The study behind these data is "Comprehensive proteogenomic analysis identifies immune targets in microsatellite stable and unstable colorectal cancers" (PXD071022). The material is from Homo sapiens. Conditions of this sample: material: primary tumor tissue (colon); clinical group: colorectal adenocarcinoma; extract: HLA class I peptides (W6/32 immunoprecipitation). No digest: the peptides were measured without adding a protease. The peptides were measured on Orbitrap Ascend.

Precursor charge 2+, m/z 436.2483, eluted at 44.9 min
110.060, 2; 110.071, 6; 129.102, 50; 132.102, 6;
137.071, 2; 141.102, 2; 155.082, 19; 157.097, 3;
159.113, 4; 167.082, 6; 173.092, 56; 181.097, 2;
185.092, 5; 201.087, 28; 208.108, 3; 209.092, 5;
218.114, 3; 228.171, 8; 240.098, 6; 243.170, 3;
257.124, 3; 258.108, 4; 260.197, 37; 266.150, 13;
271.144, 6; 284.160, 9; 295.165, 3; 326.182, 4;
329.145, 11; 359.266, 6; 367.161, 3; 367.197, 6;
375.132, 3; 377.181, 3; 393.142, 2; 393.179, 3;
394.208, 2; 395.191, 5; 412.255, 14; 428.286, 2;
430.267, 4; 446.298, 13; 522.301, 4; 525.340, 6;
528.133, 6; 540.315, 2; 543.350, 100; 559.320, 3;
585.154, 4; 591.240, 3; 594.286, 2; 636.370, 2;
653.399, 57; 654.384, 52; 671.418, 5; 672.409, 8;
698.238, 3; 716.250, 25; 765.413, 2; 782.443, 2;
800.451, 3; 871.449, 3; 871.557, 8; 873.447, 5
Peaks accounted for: 132.102 y1 +L, 260.197 y2 +K, 359.266 y3 +V, 446.298 y4 +S, 543.350 y5 +P, 800.451 y7 +EQ, 201.087 b2 +AE, 329.145 b3 +Q, 243.170 y2-NH3, 428.286 y4-H2O, 525.340 y5-H2O, 653.399 y6-H2O, 654.384 y6-NH3, 782.443 y7-H2O, 594.286 b6-H2O, 173.092 a2, 157.097 internal PS-CO, 167.082 internal PS-H2O, 185.092 internal PS, 228.171 internal VK, 240.098 internal EQ-H2O, 258.108 internal EQ, 266.150 internal PSV-H2O, 284.160 internal PSV, 412.255 internal PSVK
Hits:
1. AEQPSVKL, probability 99%
Modifications: none
Theoretical neutral mass: 870.4811 Da
Error: +1.1 ppm
Matched intensity: 66%
Bond coverage: 7 of 7
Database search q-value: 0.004
Measured neutral mass: 870.482 Da